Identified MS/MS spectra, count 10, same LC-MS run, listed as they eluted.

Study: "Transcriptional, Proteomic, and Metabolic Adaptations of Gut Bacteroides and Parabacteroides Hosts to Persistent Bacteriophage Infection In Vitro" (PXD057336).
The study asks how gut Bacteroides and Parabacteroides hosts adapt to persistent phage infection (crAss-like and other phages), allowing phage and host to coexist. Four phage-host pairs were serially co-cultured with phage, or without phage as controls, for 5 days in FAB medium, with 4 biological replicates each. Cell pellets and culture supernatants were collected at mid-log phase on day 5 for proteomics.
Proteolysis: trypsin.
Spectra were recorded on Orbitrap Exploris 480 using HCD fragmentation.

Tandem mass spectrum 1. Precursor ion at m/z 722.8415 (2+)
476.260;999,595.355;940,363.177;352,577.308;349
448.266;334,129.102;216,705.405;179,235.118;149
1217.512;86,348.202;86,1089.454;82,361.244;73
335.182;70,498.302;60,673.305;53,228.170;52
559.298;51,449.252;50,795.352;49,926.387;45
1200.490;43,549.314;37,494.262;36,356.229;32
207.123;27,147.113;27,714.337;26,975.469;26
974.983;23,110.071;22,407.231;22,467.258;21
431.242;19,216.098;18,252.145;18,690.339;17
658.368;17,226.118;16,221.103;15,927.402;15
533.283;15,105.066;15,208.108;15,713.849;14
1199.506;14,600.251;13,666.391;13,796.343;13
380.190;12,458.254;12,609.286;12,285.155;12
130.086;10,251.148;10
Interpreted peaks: 129.102 y1-18, 1217.512 y10, 1089.454 y9, 673.305 y11^2, 228.170 b2, 795.352 y7, 926.387 y8, 1200.490 y10-17, 494.262 y4, 356.229 b3, 147.113 y1, 407.231 y3, 1199.506 y10-18, 600.251 y10-18^2, 609.286 y5, 130.086 y1-17
Best candidate: VKQYMGEDSPYK - strong
Molecular formula: C64H97N15O21S
Intensity explained: 16%
Bonds covered: 9 of 11
Order not fixed by the main ion series: G6-E7, P10-Y11

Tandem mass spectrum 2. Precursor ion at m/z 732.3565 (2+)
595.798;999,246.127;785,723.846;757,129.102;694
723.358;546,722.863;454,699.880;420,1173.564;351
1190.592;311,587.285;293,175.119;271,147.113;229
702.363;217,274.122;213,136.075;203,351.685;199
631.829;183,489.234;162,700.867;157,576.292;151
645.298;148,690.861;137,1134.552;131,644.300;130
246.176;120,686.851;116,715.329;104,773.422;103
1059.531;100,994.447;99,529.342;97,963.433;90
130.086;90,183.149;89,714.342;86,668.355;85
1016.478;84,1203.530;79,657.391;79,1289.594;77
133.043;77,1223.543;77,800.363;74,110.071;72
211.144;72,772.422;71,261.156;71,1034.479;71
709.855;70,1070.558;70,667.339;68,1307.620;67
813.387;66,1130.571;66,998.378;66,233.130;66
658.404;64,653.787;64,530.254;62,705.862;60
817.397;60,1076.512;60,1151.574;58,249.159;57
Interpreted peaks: 595.798 y9^2, 246.127 a2, 723.846 prec-17^2, 723.358 prec-18^2, 1173.564 y9-17, 1190.592 y9, 587.285 y9-17^2, 175.119 y1, 702.363 y5, 274.122 b2, 136.075 immonium Y, 351.685 y5^2, 489.234 int. PLYD, 645.298 b10^2, 963.433 y7-17, 183.149 int. IP-28, 1289.594 b10, 133.043 a1, 800.363 y6-17, 211.144 int. IP, 817.397 y6, 1076.512 y8-17
Best candidate: C[Carbamidomethyl]IPLYDENQRR - strong
Molecular formula: C61H98N20O20S
Intensity explained: 54%
Bonds covered: 4 of 10
Order not fixed by the main ion series: C1-I2, P3-Y5, E7-R10

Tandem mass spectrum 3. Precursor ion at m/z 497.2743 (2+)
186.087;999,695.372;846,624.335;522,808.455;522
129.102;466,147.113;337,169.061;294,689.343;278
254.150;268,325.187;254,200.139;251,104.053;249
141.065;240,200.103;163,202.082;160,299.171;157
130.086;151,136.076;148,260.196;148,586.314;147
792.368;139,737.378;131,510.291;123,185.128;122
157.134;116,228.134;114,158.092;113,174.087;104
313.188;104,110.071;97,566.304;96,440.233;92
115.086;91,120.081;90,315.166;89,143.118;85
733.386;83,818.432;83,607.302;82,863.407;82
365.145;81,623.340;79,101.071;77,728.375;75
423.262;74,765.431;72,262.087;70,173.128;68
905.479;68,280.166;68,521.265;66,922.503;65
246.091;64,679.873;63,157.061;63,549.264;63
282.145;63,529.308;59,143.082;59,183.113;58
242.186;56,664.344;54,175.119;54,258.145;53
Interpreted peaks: 186.087 b2, 695.372 y6, 624.335 y5, 808.455 y7, 129.102 y1-18, 147.113 y1, 169.061 b2-17, 200.139 int. NL-28, 202.082 int. NS, 299.171 b3, 130.086 y1-17, 136.076 immonium Y, 260.196 y2, 510.291 y4, 185.128 int. LA, 157.134 int. LA-28, 228.134 int. NL, 158.092 a2, 174.087 int. NS-28, 607.302 y5-17, 365.145 int. NSY, 423.262 y3, 905.479 y8-17, 922.503 y8, 282.145 b3-17, 242.186 y2-18
Best candidate: ANLANSYLK - very strong
Molecular formula: C44H72N12O14
Intensity explained: 61%
Bonds covered: 8 of 8
Order not fixed by the main ion series: none

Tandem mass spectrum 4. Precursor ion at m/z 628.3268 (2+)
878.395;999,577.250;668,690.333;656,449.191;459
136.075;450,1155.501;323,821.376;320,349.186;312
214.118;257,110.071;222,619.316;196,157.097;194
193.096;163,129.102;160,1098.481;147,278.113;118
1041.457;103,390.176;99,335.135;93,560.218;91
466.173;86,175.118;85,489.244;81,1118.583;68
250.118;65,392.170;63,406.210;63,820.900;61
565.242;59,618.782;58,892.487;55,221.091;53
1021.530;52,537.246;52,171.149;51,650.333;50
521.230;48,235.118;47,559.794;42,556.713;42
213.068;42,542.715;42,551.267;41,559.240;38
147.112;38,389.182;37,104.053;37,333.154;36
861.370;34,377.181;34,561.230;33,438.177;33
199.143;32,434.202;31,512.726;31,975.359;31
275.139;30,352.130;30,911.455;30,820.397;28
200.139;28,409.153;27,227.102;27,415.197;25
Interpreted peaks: 136.075 immonium Y, 110.071 immonium H, 619.316 prec-18^2, 175.118 y1, 1118.583 y9, 892.487 y7, 1021.530 y8, 235.118 b2, 559.794 y9^2
Best candidate: HPEYLEAIQR - strong
Molecular formula: C56H86N16O17
Intensity explained: 15%
Bonds covered: 4 of 9
Order not fixed by the main ion series: Y4-Q9
Probable second peptide in the scan: VGGYGMIQGGC[Carbamidomethyl]R/2 at m/z 627.79, with 157.097 b2, 214.118 b3, 377.181 b4, 392.170 y3, 434.202 b5, 449.191 y4, 565.242 b6, 577.250 y5, 690.333 y6, 821.376 y7, 878.395 y8, 1041.457 y9, 1098.481 y10, 1155.501 y11

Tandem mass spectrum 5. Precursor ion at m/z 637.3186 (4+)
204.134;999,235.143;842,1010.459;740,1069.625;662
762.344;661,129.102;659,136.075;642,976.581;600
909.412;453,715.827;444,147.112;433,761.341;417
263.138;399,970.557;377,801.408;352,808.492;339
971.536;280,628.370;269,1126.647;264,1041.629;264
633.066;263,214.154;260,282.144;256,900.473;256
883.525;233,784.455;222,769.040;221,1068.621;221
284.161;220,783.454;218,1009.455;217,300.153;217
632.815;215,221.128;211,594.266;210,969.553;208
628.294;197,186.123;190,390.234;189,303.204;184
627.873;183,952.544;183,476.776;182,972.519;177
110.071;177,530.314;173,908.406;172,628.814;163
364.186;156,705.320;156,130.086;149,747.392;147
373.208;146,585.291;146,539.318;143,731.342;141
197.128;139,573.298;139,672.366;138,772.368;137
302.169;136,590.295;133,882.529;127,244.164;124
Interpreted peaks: 204.134 y2, 129.102 y1-18, 715.827 y15^2, 147.112 y1, 633.066 prec-17^4, 214.154 a2, 282.144 int. GLE-18, 769.040 y23^3, 300.153 int. GLE, 632.815 prec-18^4, 594.266 y12^2, 186.123 y2-18, 110.071 immonium H, 130.086 y1-17, 731.342 y22^3, 772.368 y16^2
Best candidate: QILSTC[Carbamidomethyl]KATIGSVGNSDHGLESSGK - strong
Molecular formula: C104H176N32O40S
Intensity explained: 27%
Bonds covered: 7 of 24
Order not fixed by the main ion series: Q1-I2, S4-T9, G11-V13, G14-S23
Probable second peptide in the scan: TSLAVEVTNNPK/2 at m/z 636.84, with 244.164 y2, 302.169 b3, 373.208 b4, 573.298 y5, 672.366 y6, 801.408 y7, 900.473 y8

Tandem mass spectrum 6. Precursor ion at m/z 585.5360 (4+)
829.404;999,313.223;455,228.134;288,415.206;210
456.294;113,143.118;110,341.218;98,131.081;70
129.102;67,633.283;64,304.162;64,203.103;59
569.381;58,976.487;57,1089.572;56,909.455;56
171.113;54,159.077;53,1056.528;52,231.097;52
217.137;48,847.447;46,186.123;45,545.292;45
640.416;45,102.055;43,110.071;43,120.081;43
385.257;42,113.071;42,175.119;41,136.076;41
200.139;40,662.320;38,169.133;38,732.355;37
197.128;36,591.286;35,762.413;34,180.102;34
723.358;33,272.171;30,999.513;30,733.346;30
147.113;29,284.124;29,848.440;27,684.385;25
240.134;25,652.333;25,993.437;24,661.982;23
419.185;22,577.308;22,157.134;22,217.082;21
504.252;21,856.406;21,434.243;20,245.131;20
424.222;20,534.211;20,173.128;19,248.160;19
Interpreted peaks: 131.081 a2, 129.102 y1-18, 976.487 y7, 1089.572 y8, 159.077 b2, 847.447 y6, 545.292 y8^2, 102.055 immonium E, 110.071 immonium H, 136.076 immonium Y, 662.320 b7-17, 147.113 y1, 684.385 y5, 240.134 b3-18, 434.243 y3, 424.222 y6^2, 248.160 y2
Best candidate: GTVVHGQNDENVLEYHLWTK - strong
Molecular formula: C104H155N29O33
Intensity explained: 16%
Bonds covered: 8 of 19
Order not fixed by the main ion series: G1-T2, V3-V12, H16-L17
Probable second peptide in the scan: IGGIPVVDDER/2 at m/z 585.31, with 171.113 b2, 175.119 y1, 228.134 b3, 304.162 y2, 341.218 b4, 419.185 y3, 633.283 y5, 732.355 y6, 829.404 y7, 999.513 y9, 1056.528 y10

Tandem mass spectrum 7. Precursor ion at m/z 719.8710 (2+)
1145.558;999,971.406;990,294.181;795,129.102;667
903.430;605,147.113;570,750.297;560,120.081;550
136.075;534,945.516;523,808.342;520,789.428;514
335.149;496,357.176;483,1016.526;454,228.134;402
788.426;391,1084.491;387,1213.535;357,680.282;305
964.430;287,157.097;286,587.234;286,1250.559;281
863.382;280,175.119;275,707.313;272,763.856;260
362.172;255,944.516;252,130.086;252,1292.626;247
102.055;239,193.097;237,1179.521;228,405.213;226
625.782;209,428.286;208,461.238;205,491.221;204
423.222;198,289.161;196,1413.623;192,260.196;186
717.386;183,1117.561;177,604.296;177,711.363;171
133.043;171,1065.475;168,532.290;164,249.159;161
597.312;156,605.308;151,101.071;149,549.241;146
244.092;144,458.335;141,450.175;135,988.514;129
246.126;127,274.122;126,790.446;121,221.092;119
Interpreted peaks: 1145.558 b9, 294.181 y2, 129.102 y1-18, 903.430 b7, 147.113 y1, 120.081 immonium F, 130.086 y1-17, 1292.626 b10, 102.055 immonium E, 405.213 y3-18, 423.222 y3, 1117.561 y9-18, 711.363 prec-17^2, 532.290 b4, 101.071 immonium Q
Best candidate: FRLDNQEIEFK - very strong
Molecular formula: C65H99N17O20
Intensity explained: 30%
Bonds covered: 5 of 10
Order not fixed by the main ion series: F1-D4, N5-E7
Probable second peptide in the scan: VGSDC[Carbamidomethyl]ILYANTTIYHDC[Carbamidomethyl]R/3 at m/z 719.99, with 157.097 b2, 175.119 y1, 335.149 y2, 450.175 y3, 587.234 y4, 750.297 y5, 863.382 y6, 964.430 y7, 1065.475 y8, 1179.521 y9, 1250.559 y10, 1413.623 y11

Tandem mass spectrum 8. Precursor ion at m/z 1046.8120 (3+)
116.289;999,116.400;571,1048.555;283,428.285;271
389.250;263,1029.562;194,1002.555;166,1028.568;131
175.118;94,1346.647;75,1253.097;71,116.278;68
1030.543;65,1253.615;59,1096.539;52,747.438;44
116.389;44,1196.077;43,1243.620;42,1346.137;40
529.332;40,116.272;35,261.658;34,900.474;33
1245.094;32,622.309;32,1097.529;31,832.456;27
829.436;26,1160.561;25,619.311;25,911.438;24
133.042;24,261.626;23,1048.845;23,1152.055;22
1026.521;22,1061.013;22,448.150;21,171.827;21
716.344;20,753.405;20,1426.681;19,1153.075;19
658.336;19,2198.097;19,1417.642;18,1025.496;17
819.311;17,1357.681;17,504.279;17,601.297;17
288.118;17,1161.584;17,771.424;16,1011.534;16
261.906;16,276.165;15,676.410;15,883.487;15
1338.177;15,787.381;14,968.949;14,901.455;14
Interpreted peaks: 175.118 y1, 1346.647 y24^2 isotope, 1253.097 y23^2, 1096.539 y20^2, 1196.077 y22^2, 1243.620 y10, 1346.137 y24^2, 622.309 y10^2, 1160.561 y21^2, 911.438 y16^2, 133.042 immonium C(cam), 1152.055 y21-17^2, 1061.013 y19^2, 448.150 b4, 1417.642 y25-17^2, 1025.496 y18^2, 819.311 b7, 288.118 b3, 968.949 y17^2
Best candidate: DATC[Carbamidomethyl]WNAQAAIDAHNAANPTNQLTYNHR - strong
Molecular formula: C131H196N44O45S
Intensity explained: 15%
Bonds covered: 12 of 27
Order not fixed by the main ion series: D1-T3, A13-N18, P19-H27

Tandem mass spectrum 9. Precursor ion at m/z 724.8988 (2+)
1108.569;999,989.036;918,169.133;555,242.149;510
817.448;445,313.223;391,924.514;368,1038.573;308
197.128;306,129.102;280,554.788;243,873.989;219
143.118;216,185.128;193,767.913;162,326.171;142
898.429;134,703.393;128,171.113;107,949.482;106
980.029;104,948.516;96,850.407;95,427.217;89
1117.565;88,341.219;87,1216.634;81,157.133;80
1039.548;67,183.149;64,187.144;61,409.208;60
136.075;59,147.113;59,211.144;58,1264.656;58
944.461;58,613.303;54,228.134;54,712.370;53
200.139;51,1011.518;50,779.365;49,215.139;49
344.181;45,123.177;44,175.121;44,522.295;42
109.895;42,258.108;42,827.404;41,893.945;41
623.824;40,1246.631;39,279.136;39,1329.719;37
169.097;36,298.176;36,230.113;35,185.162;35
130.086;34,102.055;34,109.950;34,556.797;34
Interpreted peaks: 1108.569 y10, 242.149 b3, 313.223 a4, 129.102 y1-18, 554.788 y10^2, 185.128 b2, 898.429 y8, 341.219 b4, 157.133 a2, 147.113 y1, 1264.656 y12, 613.303 y5, 228.134 int. AGV, 712.370 y6, 1011.518 y9, 827.404 y7, 623.824 y12-18^2, 130.086 y1-17
Best candidate: LAGVPLADVFSTMK - strong
Molecular formula: C66H109N15O19S
Intensity explained: 37%
Bonds covered: 9 of 13
Order not fixed by the main ion series: L1-A2, F10-M13

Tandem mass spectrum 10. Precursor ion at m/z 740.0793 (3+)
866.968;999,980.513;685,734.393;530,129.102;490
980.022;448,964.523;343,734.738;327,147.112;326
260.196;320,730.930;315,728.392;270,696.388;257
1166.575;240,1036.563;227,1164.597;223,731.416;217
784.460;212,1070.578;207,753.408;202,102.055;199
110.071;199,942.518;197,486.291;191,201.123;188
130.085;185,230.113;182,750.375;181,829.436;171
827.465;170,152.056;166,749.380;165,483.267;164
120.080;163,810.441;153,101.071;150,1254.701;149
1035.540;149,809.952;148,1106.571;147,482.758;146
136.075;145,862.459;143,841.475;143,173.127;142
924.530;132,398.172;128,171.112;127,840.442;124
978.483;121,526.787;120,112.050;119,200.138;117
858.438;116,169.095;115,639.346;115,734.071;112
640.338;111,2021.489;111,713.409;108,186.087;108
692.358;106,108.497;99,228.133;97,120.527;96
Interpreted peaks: 866.968 b15^2, 734.393 prec-17^3, 129.102 y1-18, 980.022 b17^2, 964.523 y8, 147.112 y1, 260.196 y2, 728.392 b6, 696.388 b12^2, 1036.563 b18^2, 1070.578 b9, 753.408 b13^2, 102.055 immonium E, 110.071 immonium H, 942.518 b8, 486.291 y4, 130.085 y1-17, 230.113 int. TQ, 827.465 y7, 810.441 y14^2, 101.071 immonium Q, 1254.701 b11, 1035.540 y9, 809.952 b14^2, 482.758 y8^2, 841.475 b7, 924.530 b8-18, 526.787 b9-18^2, 200.138 int. NL-28, 734.071 prec-18^3, 713.409 y6, 228.133 int. NL
Best candidate: TREIVELTQLAHNLNPELK - very strong
Molecular formula: C97H164N28O31
Intensity explained: 58%
Bonds covered: 13 of 18
Order not fixed by the main ion series: T1-V5, P16-E17